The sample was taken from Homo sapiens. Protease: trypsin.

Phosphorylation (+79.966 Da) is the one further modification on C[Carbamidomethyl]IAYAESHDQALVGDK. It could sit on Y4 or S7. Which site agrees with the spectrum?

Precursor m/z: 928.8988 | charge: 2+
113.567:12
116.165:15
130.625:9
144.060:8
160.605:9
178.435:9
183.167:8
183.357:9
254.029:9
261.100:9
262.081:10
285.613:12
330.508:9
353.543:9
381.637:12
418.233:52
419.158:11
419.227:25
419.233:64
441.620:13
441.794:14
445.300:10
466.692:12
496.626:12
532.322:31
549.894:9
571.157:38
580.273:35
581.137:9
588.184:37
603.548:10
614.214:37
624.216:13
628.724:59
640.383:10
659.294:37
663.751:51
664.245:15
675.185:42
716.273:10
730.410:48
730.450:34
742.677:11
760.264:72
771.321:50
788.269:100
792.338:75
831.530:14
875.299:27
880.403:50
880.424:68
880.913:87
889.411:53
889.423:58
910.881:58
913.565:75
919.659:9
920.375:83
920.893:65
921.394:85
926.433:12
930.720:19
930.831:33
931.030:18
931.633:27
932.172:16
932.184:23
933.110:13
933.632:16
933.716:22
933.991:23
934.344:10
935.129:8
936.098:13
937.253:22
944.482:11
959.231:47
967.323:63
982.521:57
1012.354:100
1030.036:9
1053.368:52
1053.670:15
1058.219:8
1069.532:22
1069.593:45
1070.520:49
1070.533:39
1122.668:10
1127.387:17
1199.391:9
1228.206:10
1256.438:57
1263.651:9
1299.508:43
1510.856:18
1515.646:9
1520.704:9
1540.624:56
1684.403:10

Localized to Y4: C[Carbamidomethyl]IAY[Phospho]AESHDQALVGDK. Y4 fits b(4) at 588.184, b(6) at 788.269 and y(10) at 1069.532; the alternative, S7, fails to.

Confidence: confident, 99%
Interpreted peaks:
418.23  y(4)
588.18  b(4)
663.75  b(11)++
730.41  y(7)
788.27  b(6)
792.34  y(14)++
875.30  b(7)
920.38  parent-NH3++
1012.35  b(8)
1069.53  y(10)
1127.39  b(9)